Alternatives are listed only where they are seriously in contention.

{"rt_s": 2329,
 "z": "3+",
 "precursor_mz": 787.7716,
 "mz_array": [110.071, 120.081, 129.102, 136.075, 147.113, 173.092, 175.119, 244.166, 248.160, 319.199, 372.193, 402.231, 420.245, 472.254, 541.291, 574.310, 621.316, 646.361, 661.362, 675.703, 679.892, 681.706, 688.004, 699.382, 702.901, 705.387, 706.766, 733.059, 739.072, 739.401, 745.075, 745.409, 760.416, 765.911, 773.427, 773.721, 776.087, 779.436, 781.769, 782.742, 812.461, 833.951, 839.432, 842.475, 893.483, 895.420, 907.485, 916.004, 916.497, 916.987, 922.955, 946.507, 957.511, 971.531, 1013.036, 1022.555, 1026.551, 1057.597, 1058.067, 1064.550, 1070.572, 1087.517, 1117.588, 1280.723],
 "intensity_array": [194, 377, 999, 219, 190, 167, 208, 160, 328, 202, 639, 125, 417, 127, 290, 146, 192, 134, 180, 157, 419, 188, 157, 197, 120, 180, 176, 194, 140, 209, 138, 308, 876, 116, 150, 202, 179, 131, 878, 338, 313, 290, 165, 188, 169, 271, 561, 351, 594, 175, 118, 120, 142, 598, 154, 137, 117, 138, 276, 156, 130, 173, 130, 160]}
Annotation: y1 at 147.113 | y2 at 248.160 | y3 at 319.199 | y4 at 420.245 | y7 at 842.475 | y8 at 957.511 | y11 at 1280.723 | b4 at 472.254 | b6²⁺ at 372.193 | b9²⁺ at 541.291 | b11²⁺ at 646.361 | b12²⁺ at 702.901 | b13²⁺ at 760.416 | b14²⁺ at 833.951 | b15²⁺ at 907.485 | b16²⁺ at 971.531 | y1-H2O at 129.102 | y4-H2O at 402.231 | b7-NH3 at 839.432 | b9-NH3 at 1064.550 | precursor-H2O³⁺ at 781.769 | internal-TA at 173.092 | immonium F at 120.081
Best match: LRSDRDLPQPILDFFKTATK
Estimated probability: 99%
Formula: C107H173N29O31; Monoisotopic mass: 2360.2852 Da; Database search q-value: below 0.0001; Order taken from the database: L1-D4, R5-D6, L7-Q9, P10-I11

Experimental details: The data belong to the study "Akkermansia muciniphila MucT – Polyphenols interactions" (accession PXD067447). Biological source: Akkermansia muciniphila ATCC BAA-835. Conditions of this sample: strain: MucT (ATCC BAA-835); material: cells; medium: basal medium; treatment: vehicle control; time: 12 h. Digestion enzyme: trypsin. The instrument was Orbitrap Exploris 480, and the fragmentation method was HCD.